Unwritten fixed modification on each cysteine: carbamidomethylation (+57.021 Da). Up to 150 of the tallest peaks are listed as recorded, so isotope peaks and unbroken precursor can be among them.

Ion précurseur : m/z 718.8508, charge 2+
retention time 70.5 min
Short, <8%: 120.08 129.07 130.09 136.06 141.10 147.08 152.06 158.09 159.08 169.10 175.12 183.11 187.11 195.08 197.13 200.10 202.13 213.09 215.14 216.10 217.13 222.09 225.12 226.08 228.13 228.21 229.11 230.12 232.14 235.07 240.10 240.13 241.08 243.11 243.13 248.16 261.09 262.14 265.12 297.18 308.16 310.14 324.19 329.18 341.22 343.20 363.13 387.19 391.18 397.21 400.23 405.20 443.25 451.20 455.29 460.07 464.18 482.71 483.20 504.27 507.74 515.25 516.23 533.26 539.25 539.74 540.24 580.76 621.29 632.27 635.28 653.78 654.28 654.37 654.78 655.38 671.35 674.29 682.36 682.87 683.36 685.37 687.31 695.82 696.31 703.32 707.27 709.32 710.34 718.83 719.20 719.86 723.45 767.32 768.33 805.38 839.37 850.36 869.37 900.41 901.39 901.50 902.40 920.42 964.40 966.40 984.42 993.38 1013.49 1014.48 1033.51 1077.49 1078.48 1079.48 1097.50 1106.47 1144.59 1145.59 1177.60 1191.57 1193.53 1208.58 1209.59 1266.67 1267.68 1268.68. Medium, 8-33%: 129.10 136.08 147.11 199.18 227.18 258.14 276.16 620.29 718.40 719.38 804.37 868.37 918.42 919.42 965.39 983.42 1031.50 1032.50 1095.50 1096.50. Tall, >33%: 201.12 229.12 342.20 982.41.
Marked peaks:
147.11,y1
276.16,y2
405.20,y3
533.26,y4
620.29,y5
767.32,y6
868.37,y7
982.41,y8
1095.50,y9
1208.58,y10
229.12,b2
342.20,b3
455.29,b4
129.10,y1-H2O
130.09,y1-NH3
258.14,y2-H2O
387.19,y3-H2O
515.25,y4-H2O
516.23,y4-NH3
703.32,y6-CH4SO
804.37,y7-CH4SO
850.36,y7-H2O
918.42,y8-CH4SO
964.40,y8-H2O
965.39,y8-NH3
482.71,y8-H2O++
483.20,y8-NH3++
1031.50,y9-CH4SO
1077.49,y9-H2O
1078.48,y9-NH3
539.25,y9-H2O++
539.74,y9-NH3++
1144.59,y10-CH4SO
324.19,b3-H2O
201.12,a2
710.34,p-NH3++
199.18,int LL-CO
216.10,int NT
227.18,int LL
228.13,int LN
235.07,int M(+15.99)S
329.18,int LNT
341.22,int LLN
363.13,int NTM(+15.99)
464.18,int TM(+15.99)SQ
202.13,a2 M+1
230.12,b2 M+1
343.20,b3 M+1
540.24,y9-NH3++ M+1
621.29,y5 M+1
768.33,y6 M+1
805.38,y7-CH4SO M+1
869.37,y7 M+1
919.42,y8-CH4SO M+1
920.42,y8-CH4SO M+2
966.40,y8-NH3 M+1
983.42,y8 M+1
984.42,y8 M+2
1032.50,y9-CH4SO M+1
1033.51,y9-CH4SO M+2
1079.48,y9-NH3 M+1
1096.50,y9 M+1
1097.50,y9 M+2
1145.59,y10-CH4SO M+1
1209.59,y10 M+1
Rank 1: DLLLNTM(+15.99)SQEEK (confident)
Modifications: oxidation on M7
Calculated monoisotopic mass: 1435.6865 Da
Bond coverage: 10 of 11
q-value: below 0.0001
Precursor neutral mass: 1435.687 Da

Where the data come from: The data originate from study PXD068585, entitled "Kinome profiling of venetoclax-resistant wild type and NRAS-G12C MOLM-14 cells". The origin of the sample is Homo sapiens. Sample details: strain: MOLM-14; material: cells; genotype: NRAS G12C; extract: multiplexed kinase inhibitor bead enrichment. The proteins were cleaved with trypsin. Acquisition details: instrument Q Exactive HF, fragmentation HCD.